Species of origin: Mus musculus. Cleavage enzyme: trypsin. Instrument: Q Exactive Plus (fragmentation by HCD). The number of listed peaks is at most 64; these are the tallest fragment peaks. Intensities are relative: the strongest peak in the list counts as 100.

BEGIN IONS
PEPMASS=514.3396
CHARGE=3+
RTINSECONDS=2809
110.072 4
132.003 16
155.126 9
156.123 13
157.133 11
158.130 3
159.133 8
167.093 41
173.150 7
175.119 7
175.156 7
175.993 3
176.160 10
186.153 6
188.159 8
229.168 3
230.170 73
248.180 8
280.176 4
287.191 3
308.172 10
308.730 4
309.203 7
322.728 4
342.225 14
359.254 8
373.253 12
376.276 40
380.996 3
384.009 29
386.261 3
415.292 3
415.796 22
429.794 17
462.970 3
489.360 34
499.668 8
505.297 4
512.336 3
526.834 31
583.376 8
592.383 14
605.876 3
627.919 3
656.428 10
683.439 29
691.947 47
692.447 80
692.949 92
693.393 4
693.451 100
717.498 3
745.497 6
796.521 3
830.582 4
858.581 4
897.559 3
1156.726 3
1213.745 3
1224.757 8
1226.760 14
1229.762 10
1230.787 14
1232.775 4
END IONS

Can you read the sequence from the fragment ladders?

Since the precursor at m/z 514.3396 has charge 3+, its neutral mass is 1539.997 Da.

y fragments, read from the C-terminus, starting with one water and one proton (19.018):
y1 376.276: +357.258 = K(+229.16)
y2 489.360: +113.084 = L/I
y3 683.439: +194.079 = H(+57.02)
y4 796.521: +113.082 = L/I
Difference between MH+ and the last y ion: 744.48 = a stretch that the mass alone does not identify

Series: b; read from: N-terminus; start: a proton (1.007):
b1 287.191: +286.184 = G with the terminal +229.16
b3 745.497: +458.306 = possibly K(+229.16) + T (order not shown)
b4 858.581: +113.084 = L/I
Last b ion to MH+ minus water: 664.41 = a stretch that the mass alone does not identify

These singly charged ions give only part of the sequence: (tmt)-G<458.306>LH(cam)LK(tmt). L stands for leucine or isoleucine, which have the same mass.

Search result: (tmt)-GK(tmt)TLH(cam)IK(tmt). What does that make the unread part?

The gap of 458.306 is K(tmt)T, calculated 458.306.
Calculated mass 1540.007 Da; observed 1539.997 Da.

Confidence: probable, 90%
Peak identities: 110.07 immonium H; 230.17 whole tag; 287.19 b1; 322.73 b2++; 342.23 y3++; 373.25 b3++; 376.28 y1; 429.79 b4++; 489.36 y2; 526.83 b5++; 583.38 b6++; 627.92 y6++; 683.44 y3; 717.50 a3; 745.50 b3; 796.52 y4; 830.58 a4; 858.58 b4